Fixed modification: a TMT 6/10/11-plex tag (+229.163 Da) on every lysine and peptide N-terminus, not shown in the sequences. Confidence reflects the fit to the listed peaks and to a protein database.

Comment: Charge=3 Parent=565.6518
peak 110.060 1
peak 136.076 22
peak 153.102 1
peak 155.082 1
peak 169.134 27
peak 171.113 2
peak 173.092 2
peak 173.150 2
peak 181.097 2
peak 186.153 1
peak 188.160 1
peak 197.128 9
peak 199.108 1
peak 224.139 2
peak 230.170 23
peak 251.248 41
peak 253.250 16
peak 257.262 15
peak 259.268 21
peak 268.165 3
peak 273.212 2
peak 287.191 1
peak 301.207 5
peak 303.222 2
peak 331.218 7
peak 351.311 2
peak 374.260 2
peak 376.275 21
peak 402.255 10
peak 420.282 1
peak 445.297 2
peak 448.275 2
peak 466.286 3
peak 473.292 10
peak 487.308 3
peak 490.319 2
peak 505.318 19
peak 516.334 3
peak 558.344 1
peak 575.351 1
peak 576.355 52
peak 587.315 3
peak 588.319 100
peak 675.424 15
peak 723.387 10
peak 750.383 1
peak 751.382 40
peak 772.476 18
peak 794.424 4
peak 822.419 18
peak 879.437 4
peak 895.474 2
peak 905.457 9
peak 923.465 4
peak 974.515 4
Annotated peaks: Y immonium (136.076), int(AT-H2O) (155.082), int(PV-CO) (169.134), int(VA) (171.113), int(AT) (173.092), int(TP-H2O) (181.097), int(PV) (197.128), int(TP) (199.108), whole tag (230.170), int(PVA) (268.165), a1 (303.222), b1 (331.218), a2 (374.260), y1 (376.275), b2 (402.255), a3 (445.297), b3 (473.292), y2-H2O (487.308), y2 (505.318), y3-H2O (558.344), y3 (576.355), b4 (588.319), y4 (675.424), a5 (723.387), b5 (751.382), y5 (772.476), a6 (794.424), b6 (822.419), a7 (895.474), b7-H2O (905.457), b7 (923.465)
Candidates:
1. TAADYATPVAEK	99%
Mods: only the fixed ones | Chemical formula: C70[13C]8H125N15[15N]2O24 | Calculated mass: 1693.9292 Da | Precursor error: +2.5 ppm | Explained intensity: 77% | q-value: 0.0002 | Observed mass: 1693.934 Da | Residues the ladder does not order: none

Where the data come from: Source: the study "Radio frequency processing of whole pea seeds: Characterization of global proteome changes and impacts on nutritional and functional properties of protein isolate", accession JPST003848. Taxon: Lathyrus oleraceus subsp. oleraceus. Recorded for this sample: material: seed protein isolate. Protein digestion was performed with trypsin. Tandem mass spectra were obtained on Q Exactive.